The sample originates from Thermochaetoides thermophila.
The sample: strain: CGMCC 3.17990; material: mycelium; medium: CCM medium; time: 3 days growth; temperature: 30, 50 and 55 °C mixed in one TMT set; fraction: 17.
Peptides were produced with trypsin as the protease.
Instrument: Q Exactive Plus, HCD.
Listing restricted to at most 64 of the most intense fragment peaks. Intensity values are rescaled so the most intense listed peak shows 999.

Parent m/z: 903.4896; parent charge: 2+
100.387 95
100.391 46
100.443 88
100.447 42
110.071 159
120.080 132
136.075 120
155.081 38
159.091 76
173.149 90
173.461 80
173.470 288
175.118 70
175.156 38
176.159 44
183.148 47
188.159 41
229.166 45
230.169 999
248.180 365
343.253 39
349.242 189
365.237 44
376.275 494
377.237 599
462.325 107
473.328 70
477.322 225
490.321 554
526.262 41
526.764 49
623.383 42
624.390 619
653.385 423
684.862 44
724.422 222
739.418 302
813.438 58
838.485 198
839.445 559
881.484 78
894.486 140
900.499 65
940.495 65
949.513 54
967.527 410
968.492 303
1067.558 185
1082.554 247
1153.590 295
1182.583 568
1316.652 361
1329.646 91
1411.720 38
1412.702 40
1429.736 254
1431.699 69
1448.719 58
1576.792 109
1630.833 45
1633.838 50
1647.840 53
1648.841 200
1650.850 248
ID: [TMT6plex]-FLYADEVDFTK[TMT6plex] 99%
Modifications: a TMT 6/10/11-plex tag on the N-terminus and a TMT 6/10/11-plex tag on K11; Chemical formula: C80[13C]8H130N14[15N]2O24; Calculated mass: 1804.9653 Da; Error: -0.4 ppm; Intensity explained: 74%; Protein's organism: Chaetomium thermophilum; Neutral mass: 1804.965 Da; Residues the ladder does not order: none
Assigned peaks:
ion	m/z
imm(F)	120.080
imm(Y)	136.075
tag ion	230.169
a1	349.242
y1	376.275
b1	377.237
a2	462.325
y2	477.322
b2	490.321
y3	624.390
b3	653.385
b4	724.422
y4	739.418
y5	838.485
b5	839.445
parent-18^2+	894.486
a6	940.495
y6-18	949.513
y6	967.527
b6	968.492
b7	1067.558
y7	1082.554
y8	1153.590
b8	1182.583
y9	1316.652
b9	1329.646
y10-18	1411.720
y10	1429.736